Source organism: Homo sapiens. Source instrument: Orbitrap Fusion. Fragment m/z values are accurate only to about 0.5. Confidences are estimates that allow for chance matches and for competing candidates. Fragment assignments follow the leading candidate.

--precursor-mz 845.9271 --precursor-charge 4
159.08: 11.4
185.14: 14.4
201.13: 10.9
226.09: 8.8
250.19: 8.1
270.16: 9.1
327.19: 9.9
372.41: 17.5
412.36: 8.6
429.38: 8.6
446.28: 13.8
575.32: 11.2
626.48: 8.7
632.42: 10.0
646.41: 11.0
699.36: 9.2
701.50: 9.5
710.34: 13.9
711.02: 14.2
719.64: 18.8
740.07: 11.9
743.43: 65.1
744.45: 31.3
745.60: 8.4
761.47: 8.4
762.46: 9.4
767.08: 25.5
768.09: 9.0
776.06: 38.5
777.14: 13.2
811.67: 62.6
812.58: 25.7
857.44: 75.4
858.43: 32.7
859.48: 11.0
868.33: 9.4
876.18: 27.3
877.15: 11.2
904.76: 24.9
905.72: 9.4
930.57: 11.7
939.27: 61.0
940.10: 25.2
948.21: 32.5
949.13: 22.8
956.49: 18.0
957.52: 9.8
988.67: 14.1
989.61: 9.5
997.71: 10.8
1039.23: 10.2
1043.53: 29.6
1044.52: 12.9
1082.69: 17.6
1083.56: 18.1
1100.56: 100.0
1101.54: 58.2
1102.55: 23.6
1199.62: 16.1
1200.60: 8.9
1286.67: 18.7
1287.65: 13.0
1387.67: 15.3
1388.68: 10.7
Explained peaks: 185.14 -> y1, 250.19 -> b2, 372.41 -> y6++, 446.28 -> y3, 575.32 -> y4, 632.42 -> b12++ or b19+++, 646.41 -> y5, 699.36 -> b21+++, 719.64 -> b14++, 743.43 -> y6, 744.45 -> y6 isotope, 776.06 -> b15++, 811.67 -> b16++, 857.44 -> y7, 858.43 -> y7 isotope, 876.18 -> b17++, 904.76 -> b18++, 930.57 -> b9, 939.27 -> b19-H2O++, 948.21 -> b19++, 956.49 -> y8, 957.52 -> y8 isotope, 988.67 -> b20-H2O++, 997.71 -> b20++, 1043.53 -> y9, 1044.52 -> y9 isotope, 1083.56 -> y10-NH3, 1100.56 -> y10, 1101.54 -> y10 isotope, 1199.62 -> y11, 1200.60 -> y11 isotope, 1286.67 -> y12, 1287.65 -> y12 isotope, 1387.67 -> y13, 1388.68 -> y13 isotope
First choice: LK[+8.0142]TEQGGAHFSVSSLAEGSVTSVGSVNPAENFR[+10.0083]
Match confidence: very strong, 99%
Modifications: a heavy SILAC label on K2 and a heavy SILAC label on R33 | Formula: C132[13C]12H228N36[15N]6O51 | Monoisotopic mass: 3379.6763 Da | Mass error: +0.9 ppm | From protein: X-ray repair cross-complementing protein 5 (XRCC5, P13010) | Position in protein: 567-599